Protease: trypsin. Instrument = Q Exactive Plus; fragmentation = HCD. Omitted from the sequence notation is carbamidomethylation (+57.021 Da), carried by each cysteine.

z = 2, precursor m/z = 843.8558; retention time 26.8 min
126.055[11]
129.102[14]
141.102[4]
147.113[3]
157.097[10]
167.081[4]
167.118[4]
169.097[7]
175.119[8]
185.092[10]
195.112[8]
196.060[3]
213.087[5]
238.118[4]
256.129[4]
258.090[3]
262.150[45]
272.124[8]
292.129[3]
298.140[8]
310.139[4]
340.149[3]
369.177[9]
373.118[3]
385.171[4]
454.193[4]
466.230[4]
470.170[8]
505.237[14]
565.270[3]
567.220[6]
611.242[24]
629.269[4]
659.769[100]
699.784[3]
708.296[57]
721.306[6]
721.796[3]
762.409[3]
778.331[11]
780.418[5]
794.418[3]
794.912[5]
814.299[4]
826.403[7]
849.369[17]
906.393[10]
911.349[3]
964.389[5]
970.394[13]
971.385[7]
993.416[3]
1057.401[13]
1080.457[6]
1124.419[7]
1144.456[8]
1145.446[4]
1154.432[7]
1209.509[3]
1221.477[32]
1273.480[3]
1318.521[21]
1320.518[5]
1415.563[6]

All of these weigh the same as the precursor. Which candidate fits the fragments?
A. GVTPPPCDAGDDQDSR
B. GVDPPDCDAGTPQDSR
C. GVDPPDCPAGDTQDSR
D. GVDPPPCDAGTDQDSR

The answer is D.

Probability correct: 0.99
Annotation: {"175.119": "y1", "262.150": "y2", "505.237": "y4", "721.306": "y6", "778.331": "y7", "849.369": "y8", "964.389": "y9", "1124.419": "y10", "1221.477": "y11", "611.242": "y11++", "1318.521": "y12", "659.769": "y12++", "1415.563": "y13", "708.296": "y13++", "157.097": "b2", "272.124": "b3", "369.177": "b4", "466.230": "b5", "699.784": "y13-NH3++", "129.102": "a2", "167.118": "PP-CO internal", "185.092": "DP-CO internal", "195.112": "PP internal", "213.087": "DP internal", "258.090": "PC internal", "310.139": "DPP internal", "373.118": "PCD internal", "470.170": "PPCD internal", "567.220": "PPPCD internal"}